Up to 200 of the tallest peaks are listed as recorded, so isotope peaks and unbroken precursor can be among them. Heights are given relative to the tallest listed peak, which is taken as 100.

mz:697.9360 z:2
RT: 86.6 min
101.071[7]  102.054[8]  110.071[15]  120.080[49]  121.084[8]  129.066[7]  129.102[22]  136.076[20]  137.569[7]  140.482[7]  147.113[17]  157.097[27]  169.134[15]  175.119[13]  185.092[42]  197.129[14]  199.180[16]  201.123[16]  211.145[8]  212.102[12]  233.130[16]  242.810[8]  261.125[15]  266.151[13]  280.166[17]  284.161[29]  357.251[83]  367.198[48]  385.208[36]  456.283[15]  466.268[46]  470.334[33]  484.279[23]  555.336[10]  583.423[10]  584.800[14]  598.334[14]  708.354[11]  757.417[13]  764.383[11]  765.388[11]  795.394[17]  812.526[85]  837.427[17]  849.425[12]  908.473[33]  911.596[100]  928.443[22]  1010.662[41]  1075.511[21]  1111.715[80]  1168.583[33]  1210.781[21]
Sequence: SPVTVVGTAILPLK [99%]
Modifications: none; Calculated mass: 1393.8545 Da; Backbone bonds with an ion: 9 of 13; Source protein: Filamin/ABP280 repeat-containing protein (TGME49_271780, S8F1N8); Residues: 1015-1028; Protein's organism: Toxoplasma gondii; Stretches of unproven order: S1-P2, G7-A9, P12-L13
Labelled peaks: y1-H2O at 129.102; y1 at 147.113; a2 at 157.097; PV-CO internal at 169.134; b2 at 185.092; PV internal at 197.129; VT internal at 201.123; LP internal at 211.145; b3-H2O at 266.151; b3 at 284.161; y3 at 357.251; b4-H2O at 367.198; b4 at 385.208; a5 at 456.283; b5-H2O at 466.268; y4 at 470.334; b5 at 484.279; y5 at 583.423; y8 at 812.526; y9 at 911.596; y10 at 1010.662; y11 at 1111.715; y12 at 1210.781

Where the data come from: The sample material stems from Toxoplasma gondii ME49. The sample was digested using trypsin. The experiment used Orbitrap Eclipse as its mass spectrometer.